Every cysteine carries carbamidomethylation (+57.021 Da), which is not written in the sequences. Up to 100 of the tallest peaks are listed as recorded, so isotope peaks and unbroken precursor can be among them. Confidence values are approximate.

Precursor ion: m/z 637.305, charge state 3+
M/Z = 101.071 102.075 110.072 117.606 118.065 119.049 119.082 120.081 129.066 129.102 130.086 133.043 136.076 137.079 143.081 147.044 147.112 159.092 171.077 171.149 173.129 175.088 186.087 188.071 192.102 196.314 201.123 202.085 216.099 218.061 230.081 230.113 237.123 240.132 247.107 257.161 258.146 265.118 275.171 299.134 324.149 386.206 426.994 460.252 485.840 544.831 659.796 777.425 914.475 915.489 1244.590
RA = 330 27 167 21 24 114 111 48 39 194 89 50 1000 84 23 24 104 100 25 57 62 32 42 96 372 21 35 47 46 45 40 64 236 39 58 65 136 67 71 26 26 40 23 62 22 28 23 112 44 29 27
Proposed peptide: YTQSLGCWHGFIGQQK, probability 0.90
Molecular formula: C86H124N24O24S
Intensity explained: 72%
Precursor neutral mass: 1908.893 Da
Residues whose order the peaks leave open: Y1-T2, Q3-W8, G10-I12, G13-Q14
Peak labels: y1 147.112, y2 275.171, y4 460.252, y7 777.425, y8 914.475, b2 265.118, y1-H2O 129.102, y1-NH3 130.086, y2-H2O 257.161, y2-NH3 258.146, y3-NH3 386.206, b2-H2O 247.107, a2 237.123, int SL-CO 173.129, int GQ 186.087, int SL 201.123, int QS 216.099, int GC 218.061, int TQ 230.113, immonium Q 101.071, immonium H 110.072, immonium F 120.081, immonium C(cam) 133.043, immonium Y 136.076, immonium W 159.092, immonium Q M+1 102.075, immonium Y M+1 137.079

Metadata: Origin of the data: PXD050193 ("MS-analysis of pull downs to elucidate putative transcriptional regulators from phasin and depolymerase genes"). This one is from Cupriavidus necator H16. Sample details: strain: Re2058/pCB113 (derived from H16); material: promoter pull-down eluate from crude protein extract; medium: mineral salts medium with canola oil and urea; treatment: promoter DNA pull-down. Cleaved with trypsin. The instrument used was Q Exactive HF. Peaks come from MaxQuant's processed lists, in which most multiply charged fragments are given as 1+.